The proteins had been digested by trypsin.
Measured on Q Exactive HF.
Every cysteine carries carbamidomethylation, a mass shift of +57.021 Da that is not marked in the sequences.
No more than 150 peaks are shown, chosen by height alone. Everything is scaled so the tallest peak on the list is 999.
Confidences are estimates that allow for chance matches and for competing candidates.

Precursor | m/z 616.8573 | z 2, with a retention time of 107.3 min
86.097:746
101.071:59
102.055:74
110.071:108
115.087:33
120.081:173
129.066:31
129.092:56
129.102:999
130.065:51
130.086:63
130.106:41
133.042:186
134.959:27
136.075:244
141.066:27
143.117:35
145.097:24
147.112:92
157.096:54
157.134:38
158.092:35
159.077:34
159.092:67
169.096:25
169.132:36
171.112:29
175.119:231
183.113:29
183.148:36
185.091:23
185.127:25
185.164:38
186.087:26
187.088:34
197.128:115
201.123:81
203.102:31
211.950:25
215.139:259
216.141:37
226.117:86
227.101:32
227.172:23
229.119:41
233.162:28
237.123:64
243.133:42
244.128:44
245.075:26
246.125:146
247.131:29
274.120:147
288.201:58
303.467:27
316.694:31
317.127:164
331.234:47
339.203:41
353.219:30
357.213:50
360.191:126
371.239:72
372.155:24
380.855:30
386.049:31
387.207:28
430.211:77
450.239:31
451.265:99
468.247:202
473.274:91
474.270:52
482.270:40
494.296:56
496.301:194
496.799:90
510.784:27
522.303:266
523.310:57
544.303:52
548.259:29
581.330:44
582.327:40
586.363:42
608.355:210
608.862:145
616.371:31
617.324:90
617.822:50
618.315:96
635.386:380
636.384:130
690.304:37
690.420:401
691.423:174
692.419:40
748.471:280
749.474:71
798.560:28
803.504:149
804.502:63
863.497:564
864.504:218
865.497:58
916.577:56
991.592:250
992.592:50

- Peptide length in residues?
  11 amino acid residues.

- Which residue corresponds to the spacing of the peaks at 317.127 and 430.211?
  Here the gap is 113.084, a match for leucine or isoleucine (L/I) with its residue mass of 113.084.

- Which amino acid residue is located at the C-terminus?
  K = lysine.

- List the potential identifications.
  GVCLIPVYLAK, probability 99%

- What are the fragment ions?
  - immonium L/I, 86.097
- a2, 129.102
- y1-NH3, 130.086
- a2 isotope, 130.106
- immonium C(cam), 133.042
- immonium Y, 136.075
- y1, 147.112
- b2, 157.096
- y2-NH3, 201.123
- b3, 317.127
- y3, 331.234
- internal PVY, 360.191
- internal CLI, 387.207
- b4, 430.211
- internal IPVY, 473.274
- y4, 494.296
- y6, 690.420
- y6 isotope, 691.423
- y7, 803.504
- y7 isotope, 804.502
- y8, 916.577

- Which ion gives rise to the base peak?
  mz=129.102; ion=a2; description=the first 2 residues (GV), charge 1+, minus CO

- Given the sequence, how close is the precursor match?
  The theoretical m/z is 616.8572, which gives an error of +0.1 ppm.

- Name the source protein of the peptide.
  DNA 3'-5' helicase IV (BATR1942_14680, A0ABN3ZG60), residues 703 to 713.

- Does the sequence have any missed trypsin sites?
  Zero.